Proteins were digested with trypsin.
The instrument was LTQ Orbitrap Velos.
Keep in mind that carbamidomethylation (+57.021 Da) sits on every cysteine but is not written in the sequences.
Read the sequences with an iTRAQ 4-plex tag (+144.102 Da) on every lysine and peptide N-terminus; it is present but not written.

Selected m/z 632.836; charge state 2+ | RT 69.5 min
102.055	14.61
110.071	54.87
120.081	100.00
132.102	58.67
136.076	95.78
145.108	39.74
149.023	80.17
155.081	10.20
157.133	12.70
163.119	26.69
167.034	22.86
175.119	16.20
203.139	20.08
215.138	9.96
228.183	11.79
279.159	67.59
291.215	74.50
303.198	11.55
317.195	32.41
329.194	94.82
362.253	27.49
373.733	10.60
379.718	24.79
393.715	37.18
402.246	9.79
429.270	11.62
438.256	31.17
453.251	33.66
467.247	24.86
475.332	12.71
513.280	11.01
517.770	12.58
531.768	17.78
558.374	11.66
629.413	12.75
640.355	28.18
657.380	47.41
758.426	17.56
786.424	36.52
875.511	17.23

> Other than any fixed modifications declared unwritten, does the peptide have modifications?
No reportable modification.

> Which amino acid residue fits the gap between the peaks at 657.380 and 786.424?
They sit 129.044 apart, and that matches glutamate (E) (residue mass 129.043).

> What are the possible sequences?
- QRIDEFEAL, probability 0.99

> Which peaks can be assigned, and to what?
102.06 = immonium E; 120.08 = immonium F; 132.10 = y1; 145.11 = intact tag; 203.14 = y2; 329.19 = b4^2; 393.72 = b5^2; 429.27 = b2; 467.25 = b6^2; 531.77 = b7^2; 640.36 = b4-NH3; 657.38 = b4; 758.43 = a5; 786.42 = b5

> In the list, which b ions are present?
b2, b4, b5, b6 and b7.

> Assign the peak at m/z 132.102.
The ion y1 gives the peak at m/z 132.102; it corresponds to the last residue (L), charge 1+.

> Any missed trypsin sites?
n = 1; after R2.